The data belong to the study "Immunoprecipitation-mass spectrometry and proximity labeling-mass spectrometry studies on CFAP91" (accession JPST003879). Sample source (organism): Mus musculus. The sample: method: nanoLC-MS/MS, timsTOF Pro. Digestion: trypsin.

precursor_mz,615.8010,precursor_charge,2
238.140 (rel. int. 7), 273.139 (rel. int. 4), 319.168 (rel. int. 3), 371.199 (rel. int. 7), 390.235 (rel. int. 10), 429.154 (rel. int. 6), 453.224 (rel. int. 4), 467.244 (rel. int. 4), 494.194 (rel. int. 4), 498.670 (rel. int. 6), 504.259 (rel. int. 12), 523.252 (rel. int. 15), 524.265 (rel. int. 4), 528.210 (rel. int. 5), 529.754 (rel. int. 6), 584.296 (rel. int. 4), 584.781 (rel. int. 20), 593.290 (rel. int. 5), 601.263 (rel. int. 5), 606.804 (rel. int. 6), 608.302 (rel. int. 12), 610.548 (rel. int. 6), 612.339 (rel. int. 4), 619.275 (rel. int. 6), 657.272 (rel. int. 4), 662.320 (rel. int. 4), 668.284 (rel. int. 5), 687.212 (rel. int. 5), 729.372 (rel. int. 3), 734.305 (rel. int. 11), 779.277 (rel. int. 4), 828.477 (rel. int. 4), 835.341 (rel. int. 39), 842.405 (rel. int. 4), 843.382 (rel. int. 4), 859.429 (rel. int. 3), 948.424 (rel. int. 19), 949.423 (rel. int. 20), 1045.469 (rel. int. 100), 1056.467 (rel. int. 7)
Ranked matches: {"(cam)-KPITDDDVDR": "75%", "K(cam)PITDDDVDR": "15%"}
Protein: Coatomer subunit beta (Copb1, Q9JIF7)
Protein positions: 603-612
Ions assigned under the best match: 1045.469 y(9)+; 835.341 y(7)+; 949.423 y(8)+ M+1; 948.424 y(8)+; 523.252 y(9)++; 734.305 y(6)+; 1056.467 b(9)+; 371.199 y(3)-H2O+; 606.804 prec-H2O++; 619.275 y(5)+; 601.263 y(5)-H2O+; 612.339 b(5)+; 842.405 b(7)+